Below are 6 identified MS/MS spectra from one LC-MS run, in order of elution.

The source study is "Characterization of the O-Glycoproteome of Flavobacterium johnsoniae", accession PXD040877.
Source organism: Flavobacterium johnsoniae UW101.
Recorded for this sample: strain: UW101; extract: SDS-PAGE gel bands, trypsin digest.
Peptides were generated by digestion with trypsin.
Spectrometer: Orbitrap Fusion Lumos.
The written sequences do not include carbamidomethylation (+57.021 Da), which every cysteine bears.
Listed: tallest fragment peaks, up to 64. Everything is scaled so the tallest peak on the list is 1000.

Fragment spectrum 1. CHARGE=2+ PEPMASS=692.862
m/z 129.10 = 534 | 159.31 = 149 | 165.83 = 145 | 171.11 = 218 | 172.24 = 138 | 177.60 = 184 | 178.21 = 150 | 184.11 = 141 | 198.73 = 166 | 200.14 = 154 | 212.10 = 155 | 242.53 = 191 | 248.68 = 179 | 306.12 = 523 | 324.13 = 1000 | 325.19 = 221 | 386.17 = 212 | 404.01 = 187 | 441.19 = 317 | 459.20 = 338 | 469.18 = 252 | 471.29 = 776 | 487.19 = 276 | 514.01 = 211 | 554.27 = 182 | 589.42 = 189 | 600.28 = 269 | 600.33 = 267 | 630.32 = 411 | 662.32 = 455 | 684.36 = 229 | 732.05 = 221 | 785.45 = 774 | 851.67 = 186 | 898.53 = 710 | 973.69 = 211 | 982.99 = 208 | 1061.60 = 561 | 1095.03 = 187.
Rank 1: EGHYIGEKPNIK
Confidence in the match: probable, 90%
Also possible: none close
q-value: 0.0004 | Protein match: Peptidase S41 (Fjoh_3843, A5FD68) | Species: Flavobacterium johnsoniae | Stretches of unproven order: E1-H3, G6-K8, P9-K12
Explained peaks:
y1-H2O 129.10
internal IG 171.11
internal PN-CO 184.11
internal PN 212.10
b3-H2O 306.12
b3 324.13
internal PNI 325.19
a4 459.20
b4-H2O 469.18
y4 471.29
b4 487.19
b5 600.28
p-NH3++ 684.36
y7 785.45
y8 898.53
y9 1061.60

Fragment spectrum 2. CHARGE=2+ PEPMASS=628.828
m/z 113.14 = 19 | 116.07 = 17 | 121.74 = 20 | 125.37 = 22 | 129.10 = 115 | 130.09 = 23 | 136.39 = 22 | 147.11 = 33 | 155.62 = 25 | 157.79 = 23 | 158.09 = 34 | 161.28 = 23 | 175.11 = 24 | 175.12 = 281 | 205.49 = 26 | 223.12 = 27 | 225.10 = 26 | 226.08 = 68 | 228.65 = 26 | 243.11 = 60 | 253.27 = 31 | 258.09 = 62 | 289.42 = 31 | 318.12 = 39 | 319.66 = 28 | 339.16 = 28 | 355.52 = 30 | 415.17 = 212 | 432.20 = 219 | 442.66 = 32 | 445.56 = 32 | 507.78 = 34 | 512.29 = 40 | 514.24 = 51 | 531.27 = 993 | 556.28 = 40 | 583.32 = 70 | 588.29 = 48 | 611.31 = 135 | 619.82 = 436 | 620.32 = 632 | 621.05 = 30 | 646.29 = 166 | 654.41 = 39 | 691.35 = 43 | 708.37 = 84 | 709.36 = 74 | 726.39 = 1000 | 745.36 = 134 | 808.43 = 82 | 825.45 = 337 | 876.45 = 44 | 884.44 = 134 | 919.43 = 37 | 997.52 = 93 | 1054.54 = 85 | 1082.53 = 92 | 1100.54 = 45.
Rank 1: QNIRVDVPCR
Confidence in the match: confident, 99%
Also possible: none close
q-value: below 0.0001 | Protein match: Band 7 protein (Fjoh_0860, A5FLN0) | Species: Flavobacterium johnsoniae | Stretches of unproven order: Q1-N2, I3-R4, P8-C9
Explained peaks:
y1-NH3 158.09
y1 175.12
b2-H2O 225.10
b2-NH3 226.08
b2 243.11
internal PC 258.09
y2-NH3 318.12
b3-NH3 339.16
y3-NH3 415.17
y3 432.20
y8++ 507.78
b4 512.29
y4-NH3 514.24
y4 531.27
y9-NH3++ 556.28
p-H2O++ 619.82
p-NH3++ 620.32
y5 646.29
b6-H2O 708.37
b6-NH3 709.36
b6 726.39
y6 745.36
b7-NH3 808.43
b7 825.45
y7-NH3 884.44
y8-NH3 997.52
a9 1054.54
b9 1082.53

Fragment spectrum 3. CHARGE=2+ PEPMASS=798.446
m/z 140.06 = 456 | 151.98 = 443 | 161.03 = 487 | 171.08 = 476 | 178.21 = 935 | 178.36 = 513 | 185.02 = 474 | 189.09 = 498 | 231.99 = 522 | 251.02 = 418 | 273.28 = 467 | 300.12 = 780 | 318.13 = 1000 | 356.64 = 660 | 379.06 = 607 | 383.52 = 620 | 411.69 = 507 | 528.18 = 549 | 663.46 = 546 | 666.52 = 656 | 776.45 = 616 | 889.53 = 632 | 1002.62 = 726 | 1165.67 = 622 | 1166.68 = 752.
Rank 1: TSELYLIKAETSLK
Confidence in the match: probable, 90%
Also possible: none close
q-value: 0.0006 | Protein match: RagB/SusD domain protein (Fjoh_4672, A5FAV5) | Species: Flavobacterium johnsoniae | Stretches of unproven order: T1-S2, K8-K14
Explained peaks:
b2-H2O 171.08
b2 189.09
b3-H2O 300.12
b3 318.13
y7 776.45
y8 889.53
y9 1002.62
y10 1165.67
y10 iso1 1166.68

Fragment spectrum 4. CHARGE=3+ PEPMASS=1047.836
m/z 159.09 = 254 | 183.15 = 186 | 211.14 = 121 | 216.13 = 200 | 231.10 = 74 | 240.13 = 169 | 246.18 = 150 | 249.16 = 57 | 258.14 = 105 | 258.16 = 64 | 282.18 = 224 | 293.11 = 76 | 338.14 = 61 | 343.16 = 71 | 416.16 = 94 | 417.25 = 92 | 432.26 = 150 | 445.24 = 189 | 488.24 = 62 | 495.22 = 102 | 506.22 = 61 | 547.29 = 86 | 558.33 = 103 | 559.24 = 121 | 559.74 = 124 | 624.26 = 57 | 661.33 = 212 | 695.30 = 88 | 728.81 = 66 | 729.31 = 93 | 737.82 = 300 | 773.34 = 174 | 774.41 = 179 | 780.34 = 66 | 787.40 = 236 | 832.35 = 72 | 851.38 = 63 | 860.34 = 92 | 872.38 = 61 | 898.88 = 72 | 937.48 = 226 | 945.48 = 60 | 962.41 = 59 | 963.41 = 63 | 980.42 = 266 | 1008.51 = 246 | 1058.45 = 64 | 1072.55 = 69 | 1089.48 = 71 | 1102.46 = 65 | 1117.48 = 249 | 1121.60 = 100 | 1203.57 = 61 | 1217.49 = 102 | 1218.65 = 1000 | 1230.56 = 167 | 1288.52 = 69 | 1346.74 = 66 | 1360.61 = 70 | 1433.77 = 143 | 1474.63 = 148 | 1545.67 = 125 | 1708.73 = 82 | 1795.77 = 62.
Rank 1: KETEYEAEHIEDAYSKPLAYINDWVK
Confidence in the match: confident, 99%
Also possible: none close
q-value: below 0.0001 | Protein match: Beta-lactamase domain protein (Fjoh_4881, A5FA92) | Species: Flavobacterium johnsoniae | Stretches of unproven order: K1-E2, T3-E4, Y5-E6, E11-D12, V25-K26
Explained peaks:
Imm-W 159.09
internal PL-CO 183.15
internal PL 211.14
internal SK 216.13
internal ET 231.10
b2-H2O 240.13
y2 246.18
b2 258.14
internal PLA 282.18
internal EY 293.11
internal AEH 338.14
internal IND 343.16
internal NDW 416.16
y3 432.26
internal PLAY 445.24
b4 488.24
internal HIED 495.22
internal YIND 506.22
y4 547.29
internal PLAYI 558.33
b9++ 559.24
b9++ iso1 559.74
y5 661.33
b12-H2O++ 728.81
b12-H2O++ iso1 729.31
b12++ 737.82
b13++ 773.34
y6 774.41
b6 780.34
b7 851.38
y7 937.48
b8-H2O 962.41
b8-H2O iso1 963.41
b8 980.42
y8 1008.51
y18-H2O++ 1072.55
a9 1089.48
b9 1117.48
y9 1121.60
y10 1218.65
b10 1230.56
y11 1346.74
y12 1433.77
b12 1474.63
b13 1545.67
b14 1708.73
b15 1795.77

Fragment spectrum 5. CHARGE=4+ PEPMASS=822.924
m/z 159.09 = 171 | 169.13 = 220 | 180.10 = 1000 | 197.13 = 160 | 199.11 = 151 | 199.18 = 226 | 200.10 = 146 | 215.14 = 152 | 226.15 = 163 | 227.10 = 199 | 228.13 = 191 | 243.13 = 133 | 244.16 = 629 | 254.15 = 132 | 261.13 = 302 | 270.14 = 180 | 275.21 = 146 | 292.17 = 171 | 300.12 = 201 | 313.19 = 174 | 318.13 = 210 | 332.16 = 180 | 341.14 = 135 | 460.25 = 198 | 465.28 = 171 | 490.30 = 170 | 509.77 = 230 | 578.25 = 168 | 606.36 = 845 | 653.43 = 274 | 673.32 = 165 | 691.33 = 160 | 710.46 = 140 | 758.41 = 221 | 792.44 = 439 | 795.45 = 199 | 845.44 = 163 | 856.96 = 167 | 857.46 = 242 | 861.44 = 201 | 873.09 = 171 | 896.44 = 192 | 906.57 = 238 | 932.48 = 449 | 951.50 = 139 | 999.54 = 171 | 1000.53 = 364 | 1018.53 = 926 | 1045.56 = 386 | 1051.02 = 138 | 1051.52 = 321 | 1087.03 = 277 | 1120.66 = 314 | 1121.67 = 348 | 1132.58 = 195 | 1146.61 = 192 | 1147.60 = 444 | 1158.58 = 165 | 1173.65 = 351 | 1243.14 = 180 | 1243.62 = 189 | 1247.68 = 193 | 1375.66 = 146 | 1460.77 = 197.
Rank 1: IM[Oxidation]TSELLGLGLLDKADVQNENPEWPAYKK
Confidence in the match: probable, 90%
Also possible: none close
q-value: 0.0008 | Protein match: Xaa-Pro aminopeptidase (Fjoh_0688, A5FM47) | Species: Flavobacterium johnsoniae | Stretches of unproven order: I1-M2, T3-E5, L9-Q18, N19-E20, P22-E23, P25-Y27
Explained peaks:
Imm-W 159.09
b2-CH4SO 197.13
internal GLG 228.13
b2 261.13
y2 275.21
internal TSE-H2O 300.12
internal TSE 318.13
internal PAY 332.16
internal ENP 341.14
internal PAYK 460.25
y8++ 509.77
b5 578.25
y5 606.36
b6-H2O 673.32
b6 691.33
y6 792.44
b8 861.44
y8 1018.53
y9 1132.58
y22++ 1243.14
y11 1375.66

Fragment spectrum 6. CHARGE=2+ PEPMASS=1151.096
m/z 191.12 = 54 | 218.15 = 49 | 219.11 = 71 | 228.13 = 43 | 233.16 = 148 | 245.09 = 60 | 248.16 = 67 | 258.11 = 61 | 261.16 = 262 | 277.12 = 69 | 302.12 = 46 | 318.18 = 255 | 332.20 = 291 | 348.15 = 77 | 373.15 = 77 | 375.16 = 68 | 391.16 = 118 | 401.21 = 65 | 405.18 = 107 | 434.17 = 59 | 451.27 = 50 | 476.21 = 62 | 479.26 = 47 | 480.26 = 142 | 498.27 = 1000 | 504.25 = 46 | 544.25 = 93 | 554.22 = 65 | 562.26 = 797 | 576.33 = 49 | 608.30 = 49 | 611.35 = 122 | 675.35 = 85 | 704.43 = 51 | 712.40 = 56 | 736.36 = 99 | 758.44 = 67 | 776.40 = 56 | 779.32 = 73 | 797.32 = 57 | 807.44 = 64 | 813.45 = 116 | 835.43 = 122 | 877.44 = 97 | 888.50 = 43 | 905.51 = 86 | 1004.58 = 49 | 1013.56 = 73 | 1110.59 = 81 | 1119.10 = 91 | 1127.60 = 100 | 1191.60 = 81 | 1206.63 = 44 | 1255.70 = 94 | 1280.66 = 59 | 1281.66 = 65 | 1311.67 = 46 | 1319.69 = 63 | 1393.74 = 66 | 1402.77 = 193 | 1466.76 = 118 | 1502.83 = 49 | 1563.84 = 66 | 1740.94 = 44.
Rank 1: FLAFEQVFKNSLTTLPM[Oxidation]GGGK
Confidence in the match: confident, 99%
Also possible: none close
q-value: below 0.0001 | Protein match: Glutamate dehydrogenase (Fjoh_0708, A5FM33) | Species: Flavobacterium johnsoniae | Stretches of unproven order: F1-L2, N10-S11, P16-M17, G18-K21
Explained peaks:
a2 233.16
b2 261.16
internal PM[Oxidation]G 302.12
y4 318.18
b3 332.20
internal AFE 348.15
y5-CH4SO 401.21
internal FEQ 405.18
a4 451.27
internal AFEQ 476.21
b4 479.26
y6-CH4SO 498.27
internal FEQV 504.25
y6 562.26
b5 608.30
y7-CH4SO 611.35
y7 675.35
y8-CH4SO 712.40
b6 736.36
y8 776.40
a7 807.44
y9-CH4SO 813.45
b7 835.43
y9 877.44
y11-CH4SO 1013.56
b9 1110.59
p-CH4SO++ 1119.10
y12-CH4SO 1127.60
y12 1191.60
b10-H2O 1206.63
y13-CH4SO 1255.70
b11 1311.67
y13 1319.69
y14-CH4SO 1402.77
y14 1466.76